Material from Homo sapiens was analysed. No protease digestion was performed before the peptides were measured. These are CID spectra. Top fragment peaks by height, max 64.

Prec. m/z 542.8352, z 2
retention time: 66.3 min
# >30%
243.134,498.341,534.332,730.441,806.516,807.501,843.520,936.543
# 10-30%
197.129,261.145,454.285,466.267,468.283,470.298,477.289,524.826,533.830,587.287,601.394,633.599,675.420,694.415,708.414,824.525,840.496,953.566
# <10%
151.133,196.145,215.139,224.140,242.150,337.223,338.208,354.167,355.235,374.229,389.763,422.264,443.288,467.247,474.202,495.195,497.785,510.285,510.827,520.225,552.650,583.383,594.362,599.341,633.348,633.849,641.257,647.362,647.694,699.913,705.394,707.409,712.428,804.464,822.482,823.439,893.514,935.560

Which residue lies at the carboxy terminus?
Leucine or isoleucine (L/I)

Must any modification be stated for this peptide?
No, none to report.

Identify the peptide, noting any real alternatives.
QLLEKVIEL - 99%

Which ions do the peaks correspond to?
261.145,y2
374.229,y3
601.394,y5
730.441,y6
843.520,y7
422.264,y7 2+
242.150,b2
355.235,b3
824.525,b7
953.566,b8
477.289,b8 2+
243.134,y2-H2O
583.383,y5-H2O
712.428,y6-H2O
470.298,y8-NH3 2+
224.140,b2-H2O
337.223,b3-H2O
338.208,b3-NH3
466.267,b4-H2O
467.247,b4-NH3
594.362,b5-H2O
694.415,b6-NH3
806.516,b7-H2O
807.501,b7-NH3
935.560,b8-H2O
936.543,b8-NH3
468.283,b8-H2O 2+
533.830,prec-H2O 2+

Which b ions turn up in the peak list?
b2, b3, b7 and b8.

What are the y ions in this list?
y2, y3, y5, y6 and y7.

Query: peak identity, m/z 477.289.
Peak at m/z 477.289, assigned b8 2+: the first 8 residues (QLLEKVIE), charge 2+.